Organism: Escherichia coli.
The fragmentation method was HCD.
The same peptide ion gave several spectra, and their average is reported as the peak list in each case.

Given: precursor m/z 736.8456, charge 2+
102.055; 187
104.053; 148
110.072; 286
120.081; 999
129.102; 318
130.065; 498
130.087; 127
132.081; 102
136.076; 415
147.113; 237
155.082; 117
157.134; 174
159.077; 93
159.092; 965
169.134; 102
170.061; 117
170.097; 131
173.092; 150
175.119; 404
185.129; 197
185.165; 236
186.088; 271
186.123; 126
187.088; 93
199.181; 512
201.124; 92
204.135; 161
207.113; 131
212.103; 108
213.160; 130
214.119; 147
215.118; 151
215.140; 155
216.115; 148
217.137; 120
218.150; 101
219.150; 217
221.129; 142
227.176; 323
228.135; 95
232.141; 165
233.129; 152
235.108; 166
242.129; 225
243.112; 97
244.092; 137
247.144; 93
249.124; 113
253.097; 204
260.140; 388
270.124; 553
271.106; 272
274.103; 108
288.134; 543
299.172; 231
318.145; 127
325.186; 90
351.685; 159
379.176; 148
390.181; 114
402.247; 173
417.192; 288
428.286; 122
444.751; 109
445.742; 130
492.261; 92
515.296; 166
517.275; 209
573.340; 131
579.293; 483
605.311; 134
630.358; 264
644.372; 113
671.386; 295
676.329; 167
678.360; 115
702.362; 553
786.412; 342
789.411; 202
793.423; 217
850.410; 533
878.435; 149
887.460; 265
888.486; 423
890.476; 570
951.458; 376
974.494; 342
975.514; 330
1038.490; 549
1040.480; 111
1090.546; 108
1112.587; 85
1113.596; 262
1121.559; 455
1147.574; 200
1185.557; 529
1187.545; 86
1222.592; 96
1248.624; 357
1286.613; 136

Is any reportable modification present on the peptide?
Yes. The peptide carries the following: deamidation on N6 and oxidation on M11.

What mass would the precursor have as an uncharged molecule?
That works out to 1471.677 Da: (m/z − 1.00728) × 2.

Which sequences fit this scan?
WTFSTN[Deamidated]GVSIM[Oxidation]GR, probability 0.99

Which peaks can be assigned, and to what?
104.053 -> imm(M), 120.081 -> imm(F), 159.092 -> imm(W), 175.119 -> y1, 232.141 -> y2, 260.140 -> a2, 270.124 -> b2-H2O, 274.103 -> int TN[Deamidated]G, 288.134 -> b2, 318.145 -> int IM[Oxidation]G, 379.176 -> y3, 417.192 -> b3-H2O, 492.261 -> y4, 515.296 -> y5-CH4SO, 579.293 -> y5, 671.386 -> y7-CH4SO, 678.360 -> y6, 786.412 -> y8-CH4SO, 850.410 -> y8, 887.460 -> y9-CH4SO, 951.458 -> y9, 974.494 -> y10-CH4SO, 1038.490 -> y10, 1121.559 -> y11-CH4SO, 1185.557 -> y11, 1222.592 -> y12-CH4SO, 1286.613 -> y12

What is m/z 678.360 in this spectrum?
The signal at m/z 678.360 is annotated y6: the last 6 residues (VSIMGR), charge 1+.